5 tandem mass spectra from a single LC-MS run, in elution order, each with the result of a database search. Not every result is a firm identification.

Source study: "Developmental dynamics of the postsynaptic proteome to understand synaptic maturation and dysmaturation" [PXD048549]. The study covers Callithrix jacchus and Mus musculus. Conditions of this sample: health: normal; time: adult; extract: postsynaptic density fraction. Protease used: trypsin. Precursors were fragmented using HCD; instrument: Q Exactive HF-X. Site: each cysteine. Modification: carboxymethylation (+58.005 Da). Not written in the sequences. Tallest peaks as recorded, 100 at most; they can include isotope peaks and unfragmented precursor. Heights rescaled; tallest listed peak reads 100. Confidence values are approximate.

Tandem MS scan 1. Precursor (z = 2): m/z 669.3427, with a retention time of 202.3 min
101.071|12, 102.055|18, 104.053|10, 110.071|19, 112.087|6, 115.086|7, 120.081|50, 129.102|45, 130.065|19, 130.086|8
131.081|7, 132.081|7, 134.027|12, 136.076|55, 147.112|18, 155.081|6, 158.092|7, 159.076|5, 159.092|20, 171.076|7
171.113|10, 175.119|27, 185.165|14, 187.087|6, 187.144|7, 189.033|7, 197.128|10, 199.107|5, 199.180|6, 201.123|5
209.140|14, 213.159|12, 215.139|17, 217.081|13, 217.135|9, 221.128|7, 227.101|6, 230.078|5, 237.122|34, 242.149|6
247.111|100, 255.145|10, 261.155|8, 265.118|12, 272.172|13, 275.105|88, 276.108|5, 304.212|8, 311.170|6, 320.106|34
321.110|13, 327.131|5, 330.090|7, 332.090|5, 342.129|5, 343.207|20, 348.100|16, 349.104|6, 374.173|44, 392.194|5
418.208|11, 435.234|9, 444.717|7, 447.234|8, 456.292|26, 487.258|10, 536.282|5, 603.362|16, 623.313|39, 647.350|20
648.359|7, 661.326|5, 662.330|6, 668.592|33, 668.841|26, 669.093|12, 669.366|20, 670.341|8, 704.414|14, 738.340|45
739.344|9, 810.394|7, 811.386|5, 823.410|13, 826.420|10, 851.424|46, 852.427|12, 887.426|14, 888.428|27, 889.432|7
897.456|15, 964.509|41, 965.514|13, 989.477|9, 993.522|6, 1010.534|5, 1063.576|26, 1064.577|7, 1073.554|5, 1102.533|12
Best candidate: CIVLIDSTPYR (confidence 98%)
Calculated mass: 1336.6697 Da; Error: +0.9 ppm
Annotation:
a2+: 247.111
b2+: 275.105
immonium Y: 136.076
y7+: 851.424
y6+: 738.340
b3+: 374.173
y8+: 964.509
y5+: 623.313
y1+: 175.119
y9+: 1063.576
y8+ M+1: 965.514
y7+ M+1: 852.427
a1+: 134.027
y3-NH3+: 418.208
b4+: 487.258
y3+: 435.234
y6+ M+1: 739.344
y9+ M+1: 1064.577
y1-NH3+: 158.092
immonium R-NH3: 112.087
y4+: 536.282
b2+ M+1: 276.108

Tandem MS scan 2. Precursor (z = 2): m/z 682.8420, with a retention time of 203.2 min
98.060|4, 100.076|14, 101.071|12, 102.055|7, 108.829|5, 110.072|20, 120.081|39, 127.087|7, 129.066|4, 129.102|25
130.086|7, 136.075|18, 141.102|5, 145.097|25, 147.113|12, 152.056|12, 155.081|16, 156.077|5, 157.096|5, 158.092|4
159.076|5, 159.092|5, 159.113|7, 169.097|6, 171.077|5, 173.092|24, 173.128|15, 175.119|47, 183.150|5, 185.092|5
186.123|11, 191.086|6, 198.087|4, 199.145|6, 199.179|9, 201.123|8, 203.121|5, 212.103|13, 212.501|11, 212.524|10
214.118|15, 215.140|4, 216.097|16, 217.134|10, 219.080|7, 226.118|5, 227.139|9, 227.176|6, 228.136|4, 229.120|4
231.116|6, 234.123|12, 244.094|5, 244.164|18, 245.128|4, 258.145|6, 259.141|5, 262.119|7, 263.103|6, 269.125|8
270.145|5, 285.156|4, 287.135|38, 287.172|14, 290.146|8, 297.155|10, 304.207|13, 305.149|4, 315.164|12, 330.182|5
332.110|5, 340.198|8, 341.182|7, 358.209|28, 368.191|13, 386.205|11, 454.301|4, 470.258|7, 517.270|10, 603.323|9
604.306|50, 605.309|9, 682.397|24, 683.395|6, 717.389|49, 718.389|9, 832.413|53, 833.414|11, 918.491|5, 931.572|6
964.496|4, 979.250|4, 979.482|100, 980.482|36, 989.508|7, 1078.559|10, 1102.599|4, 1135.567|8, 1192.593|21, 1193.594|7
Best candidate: ATGGVFDISNLDR (confidence 99%)
Calculated mass: 1363.6732 Da; Error: -2.7 ppm; Protein's organism: Callithrix jacchus
Annotation:
y8+: 979.482
y7+: 832.413
y5+: 604.306
y6+: 717.389
y1+: 175.119
immonium F: 120.081
b4+: 287.135
y8+ M+1: 980.482
a5+: 358.209
int GV-CO: 129.102
a2+: 145.097
b2+: 173.092
y11+: 1192.593
int TGG: 216.097
b2-H2O+: 155.081
int GGV: 214.118
int IS-CO: 173.128
b5-H2O+: 368.191
b3-H2O+: 212.103
int ISN: 315.164
b5+: 386.205
y7+ M+1: 833.414
int ISN-H2O: 297.155
y4+: 517.270
y9+: 1078.559
y5+ M+1: 605.309
y6+ M+1: 718.389
y2+: 290.146
y10+: 1135.567
b4-H2O+: 269.125
int IS: 201.123
y11+ M+1: 1193.594
int FD: 263.103
a4+: 259.141
int TG: 159.076
int GV: 157.096
int TGG-H2O: 198.087
int NL: 228.136
y1-NH3+: 158.092
int DI: 229.120

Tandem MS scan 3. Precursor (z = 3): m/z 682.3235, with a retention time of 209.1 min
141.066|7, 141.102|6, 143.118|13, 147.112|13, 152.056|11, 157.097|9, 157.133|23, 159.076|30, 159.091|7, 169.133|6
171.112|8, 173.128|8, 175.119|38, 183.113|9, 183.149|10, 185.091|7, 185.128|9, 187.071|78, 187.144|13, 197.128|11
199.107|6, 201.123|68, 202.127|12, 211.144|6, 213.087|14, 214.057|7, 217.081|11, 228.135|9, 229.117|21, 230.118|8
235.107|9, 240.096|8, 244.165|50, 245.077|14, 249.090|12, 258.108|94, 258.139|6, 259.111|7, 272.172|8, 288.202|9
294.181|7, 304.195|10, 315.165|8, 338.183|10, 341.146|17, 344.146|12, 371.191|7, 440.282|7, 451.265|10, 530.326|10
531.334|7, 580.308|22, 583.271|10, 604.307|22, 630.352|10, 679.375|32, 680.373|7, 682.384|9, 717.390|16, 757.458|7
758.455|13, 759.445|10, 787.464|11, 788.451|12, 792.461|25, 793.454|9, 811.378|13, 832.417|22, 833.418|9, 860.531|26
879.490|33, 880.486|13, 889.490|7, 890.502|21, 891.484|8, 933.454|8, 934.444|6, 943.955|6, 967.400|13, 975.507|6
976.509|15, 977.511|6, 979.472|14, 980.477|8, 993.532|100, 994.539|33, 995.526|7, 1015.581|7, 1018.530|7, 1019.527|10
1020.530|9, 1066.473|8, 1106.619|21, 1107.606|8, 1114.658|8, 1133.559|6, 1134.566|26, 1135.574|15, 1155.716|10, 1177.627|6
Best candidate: GTGGVDTAATGGVFDISNLDR and a sodium ion in place of a proton (+21.982 Da), position not fixed by the fragments (confidence 40%); anything else (confidence 60%)
Annotation:
y1+: 175.119
b2+: 159.076
y5+: 604.307
y7+: 832.417
y6+: 717.390
y8+: 979.472
b12+: 967.400
y7+ M+1: 833.418
y8+ M+1: 980.477
b13+: 1066.473
b2-H2O+: 141.066
y19++: 943.955

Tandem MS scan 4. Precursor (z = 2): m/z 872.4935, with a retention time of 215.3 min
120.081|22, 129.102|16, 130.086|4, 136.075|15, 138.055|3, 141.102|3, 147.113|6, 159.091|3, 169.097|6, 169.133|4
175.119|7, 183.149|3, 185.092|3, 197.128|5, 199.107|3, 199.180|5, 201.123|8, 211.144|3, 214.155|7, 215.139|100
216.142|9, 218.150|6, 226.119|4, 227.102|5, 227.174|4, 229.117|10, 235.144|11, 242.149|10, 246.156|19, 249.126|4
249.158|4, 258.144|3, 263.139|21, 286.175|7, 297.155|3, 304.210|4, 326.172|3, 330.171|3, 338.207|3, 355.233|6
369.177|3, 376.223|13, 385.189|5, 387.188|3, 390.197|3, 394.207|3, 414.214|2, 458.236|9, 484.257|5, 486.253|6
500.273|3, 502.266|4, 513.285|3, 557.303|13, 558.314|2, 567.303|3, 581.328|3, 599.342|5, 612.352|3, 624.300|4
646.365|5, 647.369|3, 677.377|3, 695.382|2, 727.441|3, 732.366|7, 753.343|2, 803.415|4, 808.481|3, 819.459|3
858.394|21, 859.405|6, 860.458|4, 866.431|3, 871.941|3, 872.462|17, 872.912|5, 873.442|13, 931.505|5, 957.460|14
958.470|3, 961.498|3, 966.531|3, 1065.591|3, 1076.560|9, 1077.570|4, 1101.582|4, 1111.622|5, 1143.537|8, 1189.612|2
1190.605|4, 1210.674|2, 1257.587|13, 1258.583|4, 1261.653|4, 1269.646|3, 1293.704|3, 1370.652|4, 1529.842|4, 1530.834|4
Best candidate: VETGVLKPGMVVTFAPV (confidence 99%)
Calculated mass: 1742.9641 Da; Error: +4.8 ppm
Annotation:
y2+: 215.139
immonium F: 120.081
b2+: 229.117
y2+ M+1: 216.142
a2+: 201.123
y3+: 286.175
b5+: 486.253
b6+: 599.342
b11+: 1111.622
int PGMVV: 484.257
y2-H2O+: 197.128
int PGMV: 385.189
b15+: 1529.842
b15+ M+1: 1530.834
b4+: 387.188
int TGV: 258.144
b7+: 727.441
b4-H2O+: 369.177
b6-H2O+: 581.328
b13-H2O+: 1293.704
b3+: 330.171
b12+: 1210.674

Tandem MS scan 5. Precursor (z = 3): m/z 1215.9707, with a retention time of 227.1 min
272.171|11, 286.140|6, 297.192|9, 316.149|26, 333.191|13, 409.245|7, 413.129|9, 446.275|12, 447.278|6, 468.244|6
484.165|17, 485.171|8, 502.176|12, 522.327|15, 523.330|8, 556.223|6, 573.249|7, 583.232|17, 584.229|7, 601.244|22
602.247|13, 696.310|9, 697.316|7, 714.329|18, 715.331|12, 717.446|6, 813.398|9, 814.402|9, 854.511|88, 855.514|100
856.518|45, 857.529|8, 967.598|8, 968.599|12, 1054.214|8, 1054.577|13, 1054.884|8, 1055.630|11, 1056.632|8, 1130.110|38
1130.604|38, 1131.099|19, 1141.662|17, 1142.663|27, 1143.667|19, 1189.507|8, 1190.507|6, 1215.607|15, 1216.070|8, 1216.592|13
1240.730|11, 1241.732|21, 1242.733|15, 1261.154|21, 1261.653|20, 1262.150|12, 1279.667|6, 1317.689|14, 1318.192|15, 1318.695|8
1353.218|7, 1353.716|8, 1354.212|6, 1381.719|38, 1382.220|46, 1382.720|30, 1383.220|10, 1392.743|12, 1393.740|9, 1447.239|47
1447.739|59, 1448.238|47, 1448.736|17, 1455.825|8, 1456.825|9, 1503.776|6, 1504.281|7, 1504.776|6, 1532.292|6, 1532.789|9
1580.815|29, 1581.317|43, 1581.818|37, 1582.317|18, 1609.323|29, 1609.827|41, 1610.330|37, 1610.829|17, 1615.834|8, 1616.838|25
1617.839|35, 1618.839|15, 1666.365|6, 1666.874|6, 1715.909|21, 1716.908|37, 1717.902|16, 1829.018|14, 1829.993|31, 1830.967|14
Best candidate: SVELGPGIMGAIFDGIQRPLSDISSQTQSIYIPR (confidence 99%)
Calculated mass: 3644.8872 Da; Error: +0.8 ppm
Annotation:
y26++ M+1: 1447.739
y26++: 1447.239
y26++ M+2: 1448.238
y25++ M+1: 1382.220
y29++ M+1: 1581.317
y30++ M+1: 1609.827
y20++ M+1: 1130.604
y25++: 1381.719
y20++: 1130.110
y29++ M+2: 1581.818
y30++ M+2: 1610.330
y25++ M+2: 1382.720
y30++: 1609.323
y29++: 1580.815
b3+: 316.149
y22++: 1261.154
y22++ M+1: 1261.653
y20++ M+2: 1131.099
y29++ M+3: 1582.317
y30++ M+3: 1610.829
y26++ M+3: 1448.736
y23++ M+1: 1318.192
y23++: 1317.689
y12+: 1392.743
y22++ M+2: 1262.150
y2+: 272.171
y25++ M+3: 1383.220
y12+ M+1: 1393.740
y28++ M+1: 1532.789
y23++ M+2: 1318.695
y24++ M+1: 1353.716
y27++ M+1: 1504.281
y24++: 1353.218
int DGI: 286.140
y11+: 1279.667
y28++: 1532.292
b5-H2O+: 468.244
y27++: 1503.776
y27++ M+2: 1504.776
y24++ M+2: 1354.212